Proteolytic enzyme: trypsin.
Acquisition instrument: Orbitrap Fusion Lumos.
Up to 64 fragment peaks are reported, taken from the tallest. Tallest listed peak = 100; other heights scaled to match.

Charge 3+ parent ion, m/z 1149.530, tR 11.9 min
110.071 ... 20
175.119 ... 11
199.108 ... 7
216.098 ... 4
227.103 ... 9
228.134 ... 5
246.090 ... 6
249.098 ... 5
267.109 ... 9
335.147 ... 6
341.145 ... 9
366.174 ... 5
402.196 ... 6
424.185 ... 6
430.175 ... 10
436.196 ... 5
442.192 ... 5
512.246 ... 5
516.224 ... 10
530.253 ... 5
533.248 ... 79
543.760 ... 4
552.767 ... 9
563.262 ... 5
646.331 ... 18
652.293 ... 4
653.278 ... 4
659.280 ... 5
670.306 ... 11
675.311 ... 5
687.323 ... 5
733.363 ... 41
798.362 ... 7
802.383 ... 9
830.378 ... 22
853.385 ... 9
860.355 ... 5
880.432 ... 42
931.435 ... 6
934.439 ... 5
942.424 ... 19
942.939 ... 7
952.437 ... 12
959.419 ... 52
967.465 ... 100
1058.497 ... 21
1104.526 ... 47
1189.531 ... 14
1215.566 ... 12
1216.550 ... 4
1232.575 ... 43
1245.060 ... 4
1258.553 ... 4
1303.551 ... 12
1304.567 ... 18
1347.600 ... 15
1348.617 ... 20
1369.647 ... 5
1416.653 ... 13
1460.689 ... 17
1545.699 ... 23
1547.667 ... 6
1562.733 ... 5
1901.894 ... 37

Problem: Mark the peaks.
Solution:
110.071 H immonium
175.119 y1
199.108 internal PT
216.098 internal NT
227.103 internal EP
228.134 internal NL
246.090 internal MN
249.098 internal HE-18
267.109 internal HE
335.147 y2
341.145 internal PEN
366.174 internal HEV
402.196 b4
436.196 y3
442.192 internal PENT
512.246 b5-18
516.224 y4-17
530.253 b5
533.248 y4
543.760 y9-18^2
552.767 y9^2
646.331 y5
652.293 b11^2
670.306 internal PENTLD
675.311 b6-18
733.363 y6
802.383 a7
830.378 b7
880.432 y7
942.424 y16-18^2
942.939 y16-17^2
959.419 b8
967.465 y8
1058.497 b9
1104.526 y9
1189.531 b10
1215.566 y10-17
1232.575 y10
1347.600 y11
1348.617 b23-18^2
1416.653 b12
1460.689 y12
1545.699 b13
1901.894 y16

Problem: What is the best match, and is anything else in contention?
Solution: VSNTQYHEVMNLEPENTLDQHSFSLPTC[+57.0215]R (99%)

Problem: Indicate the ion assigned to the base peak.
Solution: m/z 967.465: y8, the last 8 residues (SFSLPTCR), charge 1+.